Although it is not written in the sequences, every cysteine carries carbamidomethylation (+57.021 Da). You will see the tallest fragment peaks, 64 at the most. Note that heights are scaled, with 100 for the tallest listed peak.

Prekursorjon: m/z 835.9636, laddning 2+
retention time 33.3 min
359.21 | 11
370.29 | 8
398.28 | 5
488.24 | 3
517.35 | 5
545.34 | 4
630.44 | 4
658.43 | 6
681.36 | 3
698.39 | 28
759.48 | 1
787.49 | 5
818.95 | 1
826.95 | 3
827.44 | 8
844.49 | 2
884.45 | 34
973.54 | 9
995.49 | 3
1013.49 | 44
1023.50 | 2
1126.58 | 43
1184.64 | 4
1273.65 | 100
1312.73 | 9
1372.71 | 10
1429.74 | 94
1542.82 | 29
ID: KIGVFIEGEPIEPSR
P(correct): 0.99
Chemical formula: C76H123N19O23
Precursor error: +5.2 ppm
Share of listed intensity explained: 93%
Bond coverage: 11 of 14
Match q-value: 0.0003
Observed mass: 1669.913 Da
Residues whose order the peaks leave open: P10-I11, P13-R15
Fragment annotation: 398.28 b4; 488.24 y4; 517.35 a5; 545.34 b5; 630.44 a6; 658.43 b6; 681.36 y6-NH3; 698.39 y6; 826.95 precursor-H2O++; 827.44 precursor-NH3++; 844.49 b8; 884.45 y8; 973.54 b9; 995.49 y9-H2O; 1013.49 y9; 1126.58 y10; 1273.65 y11; 1312.73 b12; 1372.71 y12; 1429.74 y13; 1542.82 y14

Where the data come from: Derived from Arabidopsis thaliana. Sample details: strain: Col-0; time: 2.5 weeks growth; medium: soil, 16 hour photoperiod. Enzymatic digestion was performed using trypsin. Instrument | Q Exactive.